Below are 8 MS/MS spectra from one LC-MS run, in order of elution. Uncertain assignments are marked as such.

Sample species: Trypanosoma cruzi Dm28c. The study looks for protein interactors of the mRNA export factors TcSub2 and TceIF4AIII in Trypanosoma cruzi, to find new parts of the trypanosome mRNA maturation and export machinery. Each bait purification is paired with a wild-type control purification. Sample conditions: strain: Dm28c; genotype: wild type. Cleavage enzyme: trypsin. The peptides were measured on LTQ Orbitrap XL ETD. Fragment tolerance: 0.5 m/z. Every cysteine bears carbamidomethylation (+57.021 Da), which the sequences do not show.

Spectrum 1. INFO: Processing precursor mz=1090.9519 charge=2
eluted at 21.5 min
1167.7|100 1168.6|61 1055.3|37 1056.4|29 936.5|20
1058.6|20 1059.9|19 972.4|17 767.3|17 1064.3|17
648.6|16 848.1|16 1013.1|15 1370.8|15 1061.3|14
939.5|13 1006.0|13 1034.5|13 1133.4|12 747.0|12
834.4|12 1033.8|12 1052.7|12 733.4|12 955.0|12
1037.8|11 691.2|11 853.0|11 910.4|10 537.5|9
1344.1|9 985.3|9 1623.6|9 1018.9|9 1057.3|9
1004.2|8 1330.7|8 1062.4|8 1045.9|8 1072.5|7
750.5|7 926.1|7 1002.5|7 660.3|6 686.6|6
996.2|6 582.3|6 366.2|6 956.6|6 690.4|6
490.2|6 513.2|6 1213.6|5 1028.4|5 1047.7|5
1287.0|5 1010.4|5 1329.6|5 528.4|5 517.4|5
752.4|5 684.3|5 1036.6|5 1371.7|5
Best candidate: not identified

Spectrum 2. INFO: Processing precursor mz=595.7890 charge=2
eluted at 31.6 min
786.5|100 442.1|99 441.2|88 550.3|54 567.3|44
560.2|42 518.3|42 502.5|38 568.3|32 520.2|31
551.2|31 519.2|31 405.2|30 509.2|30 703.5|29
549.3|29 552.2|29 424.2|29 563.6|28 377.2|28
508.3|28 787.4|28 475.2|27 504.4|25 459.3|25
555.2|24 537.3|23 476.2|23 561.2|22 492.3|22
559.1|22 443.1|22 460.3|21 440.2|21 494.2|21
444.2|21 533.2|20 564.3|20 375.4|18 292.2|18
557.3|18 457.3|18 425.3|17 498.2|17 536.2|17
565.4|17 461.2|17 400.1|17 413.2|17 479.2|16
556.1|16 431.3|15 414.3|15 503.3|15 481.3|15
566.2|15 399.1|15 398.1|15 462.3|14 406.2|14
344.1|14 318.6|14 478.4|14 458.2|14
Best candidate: SM(ox)GIPDNEIAK (25%)
Peaks accounted for: 786.5 [y7], 405.2 [b4], 377.2 [a4], 787.4 [y7 13C], 292.2 [b3]

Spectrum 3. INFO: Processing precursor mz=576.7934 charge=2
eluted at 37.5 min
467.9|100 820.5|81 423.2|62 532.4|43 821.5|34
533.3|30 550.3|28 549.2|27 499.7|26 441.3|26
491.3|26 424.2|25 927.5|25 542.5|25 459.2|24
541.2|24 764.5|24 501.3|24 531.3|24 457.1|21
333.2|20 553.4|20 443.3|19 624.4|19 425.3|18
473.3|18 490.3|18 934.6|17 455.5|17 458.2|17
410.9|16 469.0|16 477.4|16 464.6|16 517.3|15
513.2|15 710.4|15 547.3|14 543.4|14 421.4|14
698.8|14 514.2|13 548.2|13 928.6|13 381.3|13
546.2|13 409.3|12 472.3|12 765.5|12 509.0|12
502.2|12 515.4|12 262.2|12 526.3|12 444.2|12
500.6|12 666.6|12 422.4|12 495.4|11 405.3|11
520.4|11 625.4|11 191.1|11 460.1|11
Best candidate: AFNPVASYQR (70%)
Peaks accounted for: 467.9 [y8^2], 820.5 [y7], 532.4 [y9-H2O^2], 821.5 [y7 13C], 333.2 [b3], 553.4 [y4], 624.4 [y5], 934.6 [y8], 410.9 [y7^2], 191.1 [a2]

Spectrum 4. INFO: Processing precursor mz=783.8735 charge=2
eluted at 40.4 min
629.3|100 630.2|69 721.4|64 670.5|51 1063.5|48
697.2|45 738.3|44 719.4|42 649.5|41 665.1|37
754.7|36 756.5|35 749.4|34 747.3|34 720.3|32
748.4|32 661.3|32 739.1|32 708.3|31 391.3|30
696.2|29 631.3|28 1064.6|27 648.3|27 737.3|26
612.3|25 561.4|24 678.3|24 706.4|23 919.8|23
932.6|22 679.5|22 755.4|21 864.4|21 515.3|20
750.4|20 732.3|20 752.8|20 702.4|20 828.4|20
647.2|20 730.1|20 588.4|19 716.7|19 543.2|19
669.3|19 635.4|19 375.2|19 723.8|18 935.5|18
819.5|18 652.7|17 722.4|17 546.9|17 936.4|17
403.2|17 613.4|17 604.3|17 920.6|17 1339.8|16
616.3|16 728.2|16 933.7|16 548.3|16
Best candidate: NLYIGSEEDGNISR (70%)
Peaks accounted for: 670.5 [y12^2], 1063.5 [y10], 661.3 [y6], 391.3 [b3], 1064.6 [y10 13C], 648.3 [b6], 561.4 [b5], 543.2 [b5-H2O], 375.2 [y3], 1339.8 [y12]

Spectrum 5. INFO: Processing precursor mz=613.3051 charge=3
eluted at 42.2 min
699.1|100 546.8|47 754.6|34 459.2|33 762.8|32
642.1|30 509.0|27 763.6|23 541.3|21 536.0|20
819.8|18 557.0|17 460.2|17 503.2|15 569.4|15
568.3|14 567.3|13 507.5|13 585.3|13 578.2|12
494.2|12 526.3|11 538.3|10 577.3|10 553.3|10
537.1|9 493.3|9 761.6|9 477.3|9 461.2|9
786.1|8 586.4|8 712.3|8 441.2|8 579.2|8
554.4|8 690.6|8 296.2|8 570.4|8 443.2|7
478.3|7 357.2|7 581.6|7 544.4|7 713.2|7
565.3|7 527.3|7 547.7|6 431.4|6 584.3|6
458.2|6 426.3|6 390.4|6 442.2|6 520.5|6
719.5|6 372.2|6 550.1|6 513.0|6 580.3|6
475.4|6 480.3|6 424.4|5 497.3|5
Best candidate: unknown

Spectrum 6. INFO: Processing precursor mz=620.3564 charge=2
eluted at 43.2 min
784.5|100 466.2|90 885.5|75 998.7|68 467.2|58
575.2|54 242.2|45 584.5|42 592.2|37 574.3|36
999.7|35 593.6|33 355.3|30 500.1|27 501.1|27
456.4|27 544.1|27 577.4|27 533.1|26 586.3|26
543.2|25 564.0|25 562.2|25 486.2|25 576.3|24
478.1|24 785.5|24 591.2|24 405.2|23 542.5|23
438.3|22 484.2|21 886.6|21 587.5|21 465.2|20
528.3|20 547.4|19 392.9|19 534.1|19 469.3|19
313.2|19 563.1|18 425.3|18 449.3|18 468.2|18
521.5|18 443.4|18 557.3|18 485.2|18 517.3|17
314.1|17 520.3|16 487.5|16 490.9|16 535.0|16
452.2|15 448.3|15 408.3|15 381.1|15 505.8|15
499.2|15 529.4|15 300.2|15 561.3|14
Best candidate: LQITPQEALAR (40%)
Peaks accounted for: 784.5 [y7], 885.5 [y8], 998.7 [y9], 242.2 [b2], 999.7 [y9 13C], 355.3 [b3], 456.4 [b4], 564.0 [y10^2], 785.5 [y7 13C], 438.3 [b4-H2O], 886.6 [y8 13C], 392.9 [y7^2], 443.4 [y8^2]

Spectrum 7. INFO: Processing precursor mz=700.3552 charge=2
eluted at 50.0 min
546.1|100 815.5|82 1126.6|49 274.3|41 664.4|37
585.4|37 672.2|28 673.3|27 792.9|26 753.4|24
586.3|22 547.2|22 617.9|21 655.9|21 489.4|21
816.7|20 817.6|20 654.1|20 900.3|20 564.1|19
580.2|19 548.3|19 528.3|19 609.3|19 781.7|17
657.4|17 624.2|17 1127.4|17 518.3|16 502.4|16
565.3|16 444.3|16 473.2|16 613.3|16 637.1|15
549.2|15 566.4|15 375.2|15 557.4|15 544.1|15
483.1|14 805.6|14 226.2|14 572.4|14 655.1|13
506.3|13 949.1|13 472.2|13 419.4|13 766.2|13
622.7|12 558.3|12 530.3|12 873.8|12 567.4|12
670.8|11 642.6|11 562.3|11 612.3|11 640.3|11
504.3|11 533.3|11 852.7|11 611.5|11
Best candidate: PPNYLPMPTDVR (40%)
Peaks accounted for: 546.1 [y9^2], 815.5 [y7], 1126.6 [b10], 274.3 [y2], 664.4 [b6-H2O], 585.4 [b5], 1127.4 [b10 13C], 444.3 [a4], 557.4 [a5], 472.2 [b4]

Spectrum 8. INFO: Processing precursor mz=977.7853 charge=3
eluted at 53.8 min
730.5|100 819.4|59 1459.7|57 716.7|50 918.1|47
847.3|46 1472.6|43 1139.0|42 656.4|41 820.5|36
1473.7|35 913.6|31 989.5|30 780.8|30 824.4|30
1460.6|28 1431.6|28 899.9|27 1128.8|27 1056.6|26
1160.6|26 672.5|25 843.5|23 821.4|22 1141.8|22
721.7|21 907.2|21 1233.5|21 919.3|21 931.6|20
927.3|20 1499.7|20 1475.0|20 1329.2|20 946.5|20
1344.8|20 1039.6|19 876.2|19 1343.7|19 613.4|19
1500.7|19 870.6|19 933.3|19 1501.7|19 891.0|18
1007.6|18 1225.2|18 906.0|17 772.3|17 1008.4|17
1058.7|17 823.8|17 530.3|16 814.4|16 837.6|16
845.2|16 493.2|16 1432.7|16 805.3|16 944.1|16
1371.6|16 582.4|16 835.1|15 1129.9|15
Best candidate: unidentified